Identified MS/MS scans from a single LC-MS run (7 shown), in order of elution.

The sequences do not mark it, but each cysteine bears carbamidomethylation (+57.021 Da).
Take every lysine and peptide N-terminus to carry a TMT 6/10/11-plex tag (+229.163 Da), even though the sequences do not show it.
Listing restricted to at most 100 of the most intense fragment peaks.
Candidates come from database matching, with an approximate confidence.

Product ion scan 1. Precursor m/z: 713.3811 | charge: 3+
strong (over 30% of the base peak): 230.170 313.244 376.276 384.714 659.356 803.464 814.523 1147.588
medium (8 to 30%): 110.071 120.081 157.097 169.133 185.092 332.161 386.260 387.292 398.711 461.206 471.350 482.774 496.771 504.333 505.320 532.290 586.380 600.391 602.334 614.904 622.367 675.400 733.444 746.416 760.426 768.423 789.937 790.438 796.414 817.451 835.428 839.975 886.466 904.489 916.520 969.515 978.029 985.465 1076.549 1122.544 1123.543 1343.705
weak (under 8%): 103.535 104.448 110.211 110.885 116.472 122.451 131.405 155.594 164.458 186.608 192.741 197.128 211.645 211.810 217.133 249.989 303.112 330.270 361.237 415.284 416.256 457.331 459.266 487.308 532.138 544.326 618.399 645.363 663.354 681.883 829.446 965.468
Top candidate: SIGNGHPVACVATTQAVAR - very likely
Interpreted peaks: y4 = 416.26, y5 = 544.33, y6 = 645.36, y7 = 746.42, y8 = 817.45, y9 = 916.52, y10 = 1076.55, y11 = 1147.59, y13 = 1343.71, b3 = 487.31, y13-H2O(2+) = 663.35, immonium H = 110.07, tag ion = 230.17

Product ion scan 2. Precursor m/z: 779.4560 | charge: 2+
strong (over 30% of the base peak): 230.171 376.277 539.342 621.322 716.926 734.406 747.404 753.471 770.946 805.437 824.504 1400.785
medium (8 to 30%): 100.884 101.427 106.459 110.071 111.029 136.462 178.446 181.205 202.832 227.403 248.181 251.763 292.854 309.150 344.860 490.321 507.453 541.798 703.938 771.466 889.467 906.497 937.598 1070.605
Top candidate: NNYIATIYK - near certain
Interpreted peaks: y1 = 376.28, y2 = 539.34, y4 = 753.47, y5 = 824.50, y6 = 937.60, b3 = 621.32, b4 = 734.41, b5 = 805.44, b6 = 906.50, b6-NH3 = 889.47, parent-NH3(2+) = 770.95, tag ion = 230.17

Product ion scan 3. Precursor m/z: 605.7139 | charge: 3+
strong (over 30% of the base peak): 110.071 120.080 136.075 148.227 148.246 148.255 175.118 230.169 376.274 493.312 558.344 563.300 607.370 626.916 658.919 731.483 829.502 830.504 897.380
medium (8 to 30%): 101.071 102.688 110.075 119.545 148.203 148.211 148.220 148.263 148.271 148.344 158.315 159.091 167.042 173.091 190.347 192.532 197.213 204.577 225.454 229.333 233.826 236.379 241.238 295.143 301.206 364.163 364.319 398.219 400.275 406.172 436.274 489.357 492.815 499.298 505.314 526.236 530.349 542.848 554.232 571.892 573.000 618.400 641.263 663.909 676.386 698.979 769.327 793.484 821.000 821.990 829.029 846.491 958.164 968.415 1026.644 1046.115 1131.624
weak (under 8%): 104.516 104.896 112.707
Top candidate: AFDILGIKPVQR - near certain
Interpreted peaks: y1 = 175.12, y4 = 499.30, y9(2+) = 626.92, b1 = 301.21, b3 = 563.30, b4 = 676.39, b6 = 846.49, b8(2+) = 658.92, b11(2+) = 821.00, y7-NH3(2+) = 505.31, y9-NH3(2+) = 618.40, immonium Q = 101.07, immonium F = 120.08, tag ion = 230.17

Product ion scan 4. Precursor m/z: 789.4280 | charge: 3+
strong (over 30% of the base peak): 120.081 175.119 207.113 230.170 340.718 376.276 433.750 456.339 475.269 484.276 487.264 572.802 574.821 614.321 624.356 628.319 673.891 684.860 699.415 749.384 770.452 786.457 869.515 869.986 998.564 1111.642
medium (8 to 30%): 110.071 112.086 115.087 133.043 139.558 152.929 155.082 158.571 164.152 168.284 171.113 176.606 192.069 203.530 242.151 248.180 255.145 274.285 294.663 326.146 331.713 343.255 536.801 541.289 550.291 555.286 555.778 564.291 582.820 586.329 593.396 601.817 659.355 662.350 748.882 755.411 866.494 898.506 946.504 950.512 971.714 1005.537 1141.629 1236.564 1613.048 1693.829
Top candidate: LLHSADTCQLEVALVGASPR - near certain
Interpreted peaks: y1 = 175.12, y5 = 487.26, y6 = 586.33, y7 = 699.42, y8 = 770.45, y9 = 869.52, y10 = 998.56, y11 = 1111.64, b1 = 343.26, b2 = 456.34, b3 = 593.40, b4(2+) = 340.72, b6 = 866.49, b6(2+) = 433.75, b7(2+) = 484.28, b8(2+) = 564.29, b9(2+) = 628.32, b10(2+) = 684.86, b11(2+) = 749.38, y2-NH3 = 255.15, y4-NH3(2+) = 207.11, b4-H2O(2+) = 331.71, b7-H2O(2+) = 475.27, b8-H2O(2+) = 555.29, internal VA = 171.11, internal QL = 242.15, immonium H = 110.07, immonium R-NH3 = 112.09, immonium C(cam) = 133.04, tag ion = 230.17

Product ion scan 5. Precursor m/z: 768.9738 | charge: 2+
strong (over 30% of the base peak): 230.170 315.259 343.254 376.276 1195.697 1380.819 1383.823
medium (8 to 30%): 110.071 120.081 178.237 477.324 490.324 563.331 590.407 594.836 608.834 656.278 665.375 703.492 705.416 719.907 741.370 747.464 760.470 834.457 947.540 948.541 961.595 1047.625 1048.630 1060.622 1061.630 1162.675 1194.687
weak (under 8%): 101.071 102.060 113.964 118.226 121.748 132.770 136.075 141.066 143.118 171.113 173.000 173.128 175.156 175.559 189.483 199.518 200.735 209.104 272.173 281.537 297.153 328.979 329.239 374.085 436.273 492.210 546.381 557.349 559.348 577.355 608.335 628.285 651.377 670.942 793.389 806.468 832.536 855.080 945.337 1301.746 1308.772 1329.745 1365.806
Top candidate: IFSQEILTK - near certain
Interpreted peaks: y1 = 376.28, y2 = 477.32, y3 = 590.41, y4 = 703.49, y5 = 832.54, y7 = 1047.63, y8 = 1194.69, b1 = 343.25, b2 = 490.32, b3 = 577.36, b4 = 705.42, b5 = 834.46, b6 = 947.54, b7 = 1060.62, b3-H2O = 559.35, a1 = 315.26, internal FSQE = 492.21, immonium Q = 101.07, immonium F = 120.08, tag ion = 230.17

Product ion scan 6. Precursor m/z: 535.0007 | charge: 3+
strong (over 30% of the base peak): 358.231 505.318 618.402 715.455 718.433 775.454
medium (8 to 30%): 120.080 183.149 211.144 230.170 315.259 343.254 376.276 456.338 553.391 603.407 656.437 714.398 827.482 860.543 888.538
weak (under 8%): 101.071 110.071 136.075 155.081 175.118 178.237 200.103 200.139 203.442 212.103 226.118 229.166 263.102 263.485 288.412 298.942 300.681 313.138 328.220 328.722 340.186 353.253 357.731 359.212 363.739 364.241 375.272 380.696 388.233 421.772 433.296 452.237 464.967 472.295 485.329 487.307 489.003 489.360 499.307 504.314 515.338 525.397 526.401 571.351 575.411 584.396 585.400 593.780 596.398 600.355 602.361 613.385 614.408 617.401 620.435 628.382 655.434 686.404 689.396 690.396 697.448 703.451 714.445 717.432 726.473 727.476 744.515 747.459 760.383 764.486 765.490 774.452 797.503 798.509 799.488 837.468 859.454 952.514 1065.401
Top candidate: ILFDGIPLEK - near certain
Interpreted peaks: y1 = 376.28, y2 = 505.32, y3 = 618.40, y4 = 715.46, y4(2+) = 358.23, b1 = 343.25, b2 = 456.34, b3 = 603.41, b4 = 718.43, b5 = 775.45, b6 = 888.54, y2-H2O = 487.31, y4-H2O = 697.45, b3-H2O = 585.40, a1 = 315.26, a3 = 575.41, a5 = 747.46, a6 = 860.54, internal IP-CO = 183.15, internal IP = 211.14, internal FD = 263.10, internal PLE = 340.19, immonium F = 120.08, tag ion = 230.17

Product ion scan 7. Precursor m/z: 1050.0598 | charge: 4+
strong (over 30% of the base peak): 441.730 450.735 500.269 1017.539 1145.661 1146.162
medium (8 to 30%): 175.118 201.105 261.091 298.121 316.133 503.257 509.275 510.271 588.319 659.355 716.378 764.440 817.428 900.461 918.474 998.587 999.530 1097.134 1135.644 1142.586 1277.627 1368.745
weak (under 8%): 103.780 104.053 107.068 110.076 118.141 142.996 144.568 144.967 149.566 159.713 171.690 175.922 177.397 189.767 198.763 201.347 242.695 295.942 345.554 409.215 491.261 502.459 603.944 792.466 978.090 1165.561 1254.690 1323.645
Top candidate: GTEAAGTTVMEAIPMSMPPTIQFNKPFVIILYDR - very likely
Interpreted peaks: y1 = 175.12, y6 = 792.47, y9 = 1135.64, y16(2+) = 1097.13, y17(2+) = 1145.66, y19(2+) = 1254.69, y21(2+) = 1368.75, b4 = 588.32, b5 = 659.36, b6 = 716.38, b7 = 817.43, b8 = 918.47, b9 = 1017.54, b11 = 1277.63, b8-H2O = 900.46, b9-H2O = 999.53, internal PMS-H2O = 298.12, internal PMS = 316.13, internal IQFN = 503.26, immonium M = 104.05, y17(2+) iso1 = 1146.16

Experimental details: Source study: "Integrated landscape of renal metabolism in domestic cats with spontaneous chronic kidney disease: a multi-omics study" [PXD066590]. Sample: Felis catus. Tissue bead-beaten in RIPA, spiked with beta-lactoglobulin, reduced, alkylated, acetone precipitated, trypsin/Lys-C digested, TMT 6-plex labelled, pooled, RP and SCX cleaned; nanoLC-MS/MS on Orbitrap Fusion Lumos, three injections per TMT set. Experimental condition: material: kidney medulla. The peptides come from proteins digested with trypsin. What were the spectra measured on? Orbitrap Fusion Lumos.